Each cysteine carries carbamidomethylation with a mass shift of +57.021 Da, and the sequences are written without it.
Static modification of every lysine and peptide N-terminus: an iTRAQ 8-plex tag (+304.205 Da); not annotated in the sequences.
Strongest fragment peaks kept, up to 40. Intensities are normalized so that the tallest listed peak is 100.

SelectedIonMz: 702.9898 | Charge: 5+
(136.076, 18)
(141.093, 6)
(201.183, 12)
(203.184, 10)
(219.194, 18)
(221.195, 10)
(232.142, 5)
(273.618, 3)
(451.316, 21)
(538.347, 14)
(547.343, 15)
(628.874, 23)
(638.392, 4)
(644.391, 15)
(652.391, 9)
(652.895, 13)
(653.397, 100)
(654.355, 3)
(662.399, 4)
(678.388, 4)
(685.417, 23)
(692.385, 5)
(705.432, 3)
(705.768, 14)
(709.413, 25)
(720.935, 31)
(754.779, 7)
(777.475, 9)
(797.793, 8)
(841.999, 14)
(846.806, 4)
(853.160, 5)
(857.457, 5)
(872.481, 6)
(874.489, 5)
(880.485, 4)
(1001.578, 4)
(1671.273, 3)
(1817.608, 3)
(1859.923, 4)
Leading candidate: LKGGEYIALEKM(ox)EM(ox)TYGNSK 0.99
Modifications: oxidation on M12 and oxidation on M14; Mass error: -1.7 ppm; Order not fixed by the main ion series: L1-E5
Annotated peaks: 720.935 = b8++, 709.413 = y4+, 685.417 = b7++, 628.874 = b6++, 451.316 = y1+, 136.076 = Y immonium, 547.343 = b5++, 841.999 = b10++, 538.347 = y2+, 705.768 = b11+++, 652.391 = y3+, 777.475 = b9++, 797.793 = b13+++, 754.779 = b12+++, 872.481 = y5+, 692.385 = y4-NH3+, 846.806 = b14+++, 880.485 = b15+++

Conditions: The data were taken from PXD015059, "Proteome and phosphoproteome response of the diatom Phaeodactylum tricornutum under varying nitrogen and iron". The sample comes from Phaeodactylum tricornutum. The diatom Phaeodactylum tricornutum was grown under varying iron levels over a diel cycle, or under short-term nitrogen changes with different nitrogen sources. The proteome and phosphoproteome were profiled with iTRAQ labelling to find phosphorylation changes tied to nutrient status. Conditions of this sample: material: cells; fraction: fraction 1. Instrument of acquisition: LTQ Orbitrap Velos.